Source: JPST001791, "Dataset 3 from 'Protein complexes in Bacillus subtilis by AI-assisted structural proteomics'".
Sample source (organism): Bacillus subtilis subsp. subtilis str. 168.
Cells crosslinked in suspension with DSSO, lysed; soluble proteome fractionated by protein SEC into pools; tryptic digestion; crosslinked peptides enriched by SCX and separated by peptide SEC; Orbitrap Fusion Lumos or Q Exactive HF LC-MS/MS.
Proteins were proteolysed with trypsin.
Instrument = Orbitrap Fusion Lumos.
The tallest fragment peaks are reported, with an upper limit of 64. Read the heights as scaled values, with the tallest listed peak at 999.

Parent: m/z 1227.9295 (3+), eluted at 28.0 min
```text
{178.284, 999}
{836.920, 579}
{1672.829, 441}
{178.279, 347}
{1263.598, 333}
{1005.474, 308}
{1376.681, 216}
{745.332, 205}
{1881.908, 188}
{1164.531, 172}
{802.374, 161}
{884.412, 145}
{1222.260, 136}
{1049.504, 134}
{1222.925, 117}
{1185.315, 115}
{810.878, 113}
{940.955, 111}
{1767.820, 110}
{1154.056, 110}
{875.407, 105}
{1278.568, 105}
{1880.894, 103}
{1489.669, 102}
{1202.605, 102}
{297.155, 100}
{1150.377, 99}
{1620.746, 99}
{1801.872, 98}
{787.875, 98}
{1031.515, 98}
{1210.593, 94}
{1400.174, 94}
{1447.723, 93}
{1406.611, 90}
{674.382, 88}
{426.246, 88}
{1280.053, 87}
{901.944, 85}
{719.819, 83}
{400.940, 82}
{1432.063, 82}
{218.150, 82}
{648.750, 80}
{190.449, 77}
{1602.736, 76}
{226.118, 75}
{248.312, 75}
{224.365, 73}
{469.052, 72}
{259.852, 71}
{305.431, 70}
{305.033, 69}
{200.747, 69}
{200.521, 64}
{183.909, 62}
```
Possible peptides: {"SSYGGIVHDTSSSGATLFIEPQAIVDM(+15.99)NNSLQQAK": "90%"}
Modifications: oxidation on M27 | Elemental formula: C157H249N43O57S | Mass error: +1.0 ppm | Explained intensity: 55% | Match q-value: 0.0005
Marked peaks:
218.150: y(2)
226.118: int(PQ)
297.155: int(PQA)
674.382: y(6)
745.332: b(16)-H2O++
810.878: b(17)++
836.920: y(15)++
875.407: b(18)-H2O++
884.412: b(18)++
940.955: b(19)++
1005.474: b(20)++
1031.515: y(18)++
1049.504: y(9)
1164.531: y(10)
1202.605: y(22)++
1222.260: parent-NH3+++
1263.598: y(11)
1278.568: b(13)
1376.681: y(12)
1406.611: b(15)
1447.723: y(13)
1602.736: b(17)-H2O
1620.746: b(17)
1672.829: y(15)
1767.820: b(18)
1801.872: y(16)
1880.894: b(19)
1881.908: b(19) 13C